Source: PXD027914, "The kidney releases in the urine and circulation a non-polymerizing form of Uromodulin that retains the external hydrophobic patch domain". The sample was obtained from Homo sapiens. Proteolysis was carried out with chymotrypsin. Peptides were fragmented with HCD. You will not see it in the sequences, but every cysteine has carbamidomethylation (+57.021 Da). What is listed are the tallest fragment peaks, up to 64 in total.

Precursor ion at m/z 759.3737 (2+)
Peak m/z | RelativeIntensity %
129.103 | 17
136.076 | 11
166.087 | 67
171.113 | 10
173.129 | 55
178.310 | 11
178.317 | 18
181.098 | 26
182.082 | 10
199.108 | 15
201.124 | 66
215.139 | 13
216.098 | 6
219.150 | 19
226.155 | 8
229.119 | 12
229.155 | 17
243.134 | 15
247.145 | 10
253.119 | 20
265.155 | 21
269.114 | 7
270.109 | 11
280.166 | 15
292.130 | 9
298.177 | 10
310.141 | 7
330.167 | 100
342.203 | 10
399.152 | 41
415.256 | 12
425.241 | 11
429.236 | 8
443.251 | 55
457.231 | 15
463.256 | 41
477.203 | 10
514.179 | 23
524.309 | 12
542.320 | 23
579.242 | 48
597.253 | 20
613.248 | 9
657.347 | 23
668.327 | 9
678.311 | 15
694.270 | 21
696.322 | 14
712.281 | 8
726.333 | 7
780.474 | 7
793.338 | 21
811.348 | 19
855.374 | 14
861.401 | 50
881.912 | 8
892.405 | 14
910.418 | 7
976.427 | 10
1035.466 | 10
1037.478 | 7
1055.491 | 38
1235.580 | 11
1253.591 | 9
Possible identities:
1. TVEIVDPGDEPTVF	99%
Modified residues: none
Share of listed intensity explained: 66%
Backbone bonds with an ion: 8 of 13
Protein: FRAS1-related extracellular matrix protein 2 (FREM2, Q5SZK8)
Organism: Homo sapiens
Neutral mass: 1516.733 Da
Cleavage: one end was not made by the enzyme
Order not shown by the fragments: T1-V2, P7-E10, P11-T12
Labelled peaks:
y1	166.087
internal PT-28	171.113
a2	173.129
internal PT-18	181.098
internal PT	199.108
b2	201.124
internal EI-28	215.139
internal VE	229.119
internal EI	243.134
y2-18	247.145
y2	265.155
internal DPG	270.109
internal PTV-18	280.166
internal PTV	298.177
b3	330.167
internal VEI	342.203
internal PGDE	399.152
a4	415.256
b4-18	425.241
b4	443.251
internal EIVD	457.231
y4	463.256
b5-18	524.309
b5	542.320
internal PGDEPT	597.253
b6	657.347
y8	861.401
y9	976.427
b10-18	1037.478
b10	1055.491
b12-18	1235.580
b12	1253.591